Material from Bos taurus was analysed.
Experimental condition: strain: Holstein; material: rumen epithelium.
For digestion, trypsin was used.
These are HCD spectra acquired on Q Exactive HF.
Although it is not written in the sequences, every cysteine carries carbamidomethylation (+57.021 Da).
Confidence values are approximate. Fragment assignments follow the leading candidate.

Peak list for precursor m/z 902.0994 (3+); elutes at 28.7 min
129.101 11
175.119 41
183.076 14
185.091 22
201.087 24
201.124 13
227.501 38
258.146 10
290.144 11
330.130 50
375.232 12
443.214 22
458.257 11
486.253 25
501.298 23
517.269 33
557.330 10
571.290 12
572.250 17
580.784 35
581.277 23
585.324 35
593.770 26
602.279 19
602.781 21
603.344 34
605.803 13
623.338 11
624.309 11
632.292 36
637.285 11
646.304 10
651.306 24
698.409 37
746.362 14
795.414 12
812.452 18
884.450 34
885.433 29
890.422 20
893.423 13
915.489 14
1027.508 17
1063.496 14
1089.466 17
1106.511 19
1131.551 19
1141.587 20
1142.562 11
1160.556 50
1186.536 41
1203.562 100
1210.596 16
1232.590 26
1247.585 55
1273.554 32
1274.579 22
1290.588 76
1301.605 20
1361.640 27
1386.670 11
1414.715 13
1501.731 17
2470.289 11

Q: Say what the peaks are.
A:
175.12	y1
290.14	y2
517.27	y4
632.29	y5
890.42	y7
1106.51	y9
1203.56	y10
602.28	y10²⁺
1290.59	y11
258.15	b2
486.25	b4
585.32	b5
698.41	b6
812.45	b7
1141.59	b10
571.29	b10²⁺
1301.61	b11
651.31	b11²⁺
1414.72	b12
1501.73	b13
1089.47	y9-NH3
1186.54	y10-NH3
593.77	y10-NH3²⁺
1273.55	y11-NH3
637.29	y11-NH3²⁺
1386.67	y12-NH3
795.41	b7-NH3
458.26	a4
557.33	a5
185.09	SP internal
201.12	IS internal
602.78	y10²⁺ iso1

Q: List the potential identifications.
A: KEDIVLNSQNCISPSETR[Deamidated]DQVDR
Confidence in the match: fairly confident

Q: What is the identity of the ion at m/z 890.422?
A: mz=890.422; ion=y7; description=the last 7 residues (TRDQVDR), charge 1+

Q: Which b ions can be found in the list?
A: b2, b4, b5, b6, b7, b10, b11, b12 and b13.